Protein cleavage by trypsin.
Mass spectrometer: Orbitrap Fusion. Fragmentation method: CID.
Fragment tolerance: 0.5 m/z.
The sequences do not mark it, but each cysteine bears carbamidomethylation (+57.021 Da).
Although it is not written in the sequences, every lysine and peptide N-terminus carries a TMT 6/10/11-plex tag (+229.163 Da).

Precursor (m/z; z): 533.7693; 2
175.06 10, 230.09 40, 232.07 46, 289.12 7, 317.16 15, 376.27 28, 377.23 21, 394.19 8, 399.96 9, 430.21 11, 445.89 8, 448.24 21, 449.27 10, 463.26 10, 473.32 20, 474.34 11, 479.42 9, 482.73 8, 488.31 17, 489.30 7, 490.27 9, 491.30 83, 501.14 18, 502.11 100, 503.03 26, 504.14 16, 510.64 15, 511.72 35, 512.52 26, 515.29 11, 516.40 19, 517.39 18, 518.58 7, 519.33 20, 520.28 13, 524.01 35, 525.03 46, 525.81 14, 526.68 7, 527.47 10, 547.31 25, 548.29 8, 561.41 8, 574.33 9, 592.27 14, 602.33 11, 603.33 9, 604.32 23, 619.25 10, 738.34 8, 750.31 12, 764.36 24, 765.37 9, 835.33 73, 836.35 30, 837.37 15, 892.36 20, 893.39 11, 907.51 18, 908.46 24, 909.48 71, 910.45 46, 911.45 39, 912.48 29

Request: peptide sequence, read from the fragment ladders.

The 2+ precursor at m/z 533.7693 corresponds to a neutral mass of 1065.524 Da.

In the y series, reading runs from the C-terminus and begins at water plus a proton (19.018):
y1 175.06: +156.04 = R
y3 463.26: +288.20 = a gap (could be C(+57.02) + Q, in either order)
y? 619.25: +155.99 = a gap (could be R, or G + V, in either order)
y? 750.31: +131.06 = M
Difference between MH+ and the last y ion: 316.22 = S with the terminal +229.16

b ladder, read from the N-terminal end, beginning with a proton (1.007):
b1 317.16: +316.15 = S with the terminal +229.16
b2 448.24: +131.08 = M
b3 547.31: +99.07 = V
b4 604.32: +57.01 = G
b5 764.36: +160.04 = C(+57.02)
b6 892.36: +128.00 = Q
Last b ion to MH+ minus water: 156.16 = R

Peptide match SMVGCQR; calc. mass 1065.526 Da.

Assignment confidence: 99%
Assigned peaks: [(175.06, "y1"), (289.12, "a1"), (317.16, "b1"), (430.21, "b2-H2O"), (448.24, "b2"), (463.26, "y3"), (519.33, "a3"), (525.03, "parent-H2O^2"), (547.31, "b3"), (548.29, "b3+i"), (604.32, "b4"), (619.25, "y5"), (750.31, "y6"), (764.36, "b5"), (765.37, "b5+i"), (892.36, "b6"), (893.39, "b6+i")]